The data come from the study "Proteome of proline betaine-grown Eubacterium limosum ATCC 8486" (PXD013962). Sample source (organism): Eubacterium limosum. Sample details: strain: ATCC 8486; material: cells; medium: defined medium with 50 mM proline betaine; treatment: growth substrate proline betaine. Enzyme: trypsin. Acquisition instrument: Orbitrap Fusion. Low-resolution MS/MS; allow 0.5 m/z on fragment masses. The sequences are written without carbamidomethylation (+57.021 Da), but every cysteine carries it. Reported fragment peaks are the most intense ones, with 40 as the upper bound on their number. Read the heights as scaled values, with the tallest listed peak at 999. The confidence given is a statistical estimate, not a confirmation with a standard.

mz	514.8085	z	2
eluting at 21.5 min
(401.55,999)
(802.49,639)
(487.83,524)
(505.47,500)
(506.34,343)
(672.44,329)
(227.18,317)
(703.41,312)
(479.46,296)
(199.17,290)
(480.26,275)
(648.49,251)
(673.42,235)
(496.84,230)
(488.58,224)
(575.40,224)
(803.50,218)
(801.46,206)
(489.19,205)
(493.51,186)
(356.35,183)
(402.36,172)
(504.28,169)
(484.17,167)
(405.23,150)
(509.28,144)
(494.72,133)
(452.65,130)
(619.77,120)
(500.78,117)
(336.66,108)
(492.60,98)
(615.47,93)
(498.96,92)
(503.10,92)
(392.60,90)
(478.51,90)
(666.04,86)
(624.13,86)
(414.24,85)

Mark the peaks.
y8++ at 401.55, y8 at 802.49, parent-H2O++ at 505.47, b2 at 227.18, y7 at 703.41, a2 at 199.17, y6 at 575.40, y8 13C at 803.50, y5 at 504.28, y4 at 405.23

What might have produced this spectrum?
LLVQAVNSGK
How sure: 99%
Alternatives: none in contention

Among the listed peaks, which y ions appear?
y4, y5, y6, y7 and y8.

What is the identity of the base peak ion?
The peak at m/z 401.55 belongs to y8++, i.e. the last 8 residues (VQAVNSGK), charge 2+.

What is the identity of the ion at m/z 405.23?
At m/z 405.23 the ion is y4, which denotes the last 4 residues (NSGK), charge 1+.